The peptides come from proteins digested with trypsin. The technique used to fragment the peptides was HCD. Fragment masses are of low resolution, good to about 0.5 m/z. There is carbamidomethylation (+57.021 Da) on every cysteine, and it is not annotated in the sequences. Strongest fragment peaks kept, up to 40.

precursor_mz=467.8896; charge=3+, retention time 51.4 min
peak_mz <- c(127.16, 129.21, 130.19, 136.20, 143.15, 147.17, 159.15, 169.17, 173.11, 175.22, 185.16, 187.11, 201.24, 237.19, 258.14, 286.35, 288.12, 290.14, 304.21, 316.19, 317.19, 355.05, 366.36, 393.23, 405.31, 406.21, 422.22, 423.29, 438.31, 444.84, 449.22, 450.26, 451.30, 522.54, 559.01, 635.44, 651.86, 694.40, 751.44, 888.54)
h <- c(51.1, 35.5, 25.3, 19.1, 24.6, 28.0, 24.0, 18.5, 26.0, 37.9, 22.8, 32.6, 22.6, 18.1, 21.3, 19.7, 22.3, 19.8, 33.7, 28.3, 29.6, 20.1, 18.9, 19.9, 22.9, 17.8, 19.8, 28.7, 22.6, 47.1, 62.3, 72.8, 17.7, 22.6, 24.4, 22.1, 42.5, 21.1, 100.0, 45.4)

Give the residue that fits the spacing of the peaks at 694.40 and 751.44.
The two peaks differ by 57.04; this matches glycine (G), residue mass 57.02.

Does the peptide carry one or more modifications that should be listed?
No, none to report.

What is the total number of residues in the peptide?
12 residues.

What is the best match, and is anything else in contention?
* VWEVHGGGFEER (prob. 0.99)

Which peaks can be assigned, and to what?
175.22	y1
304.21	y2
694.40	y6
751.44	y7
888.54	y8
444.84	y8^2
559.01	y10^2
651.86	y11^2
355.05	b6^2
286.35	b2 or y2-H2O
159.15	imm W

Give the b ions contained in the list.
b6.

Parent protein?
GTPase Obg (obg, Q9RY66), residues 374 to 385.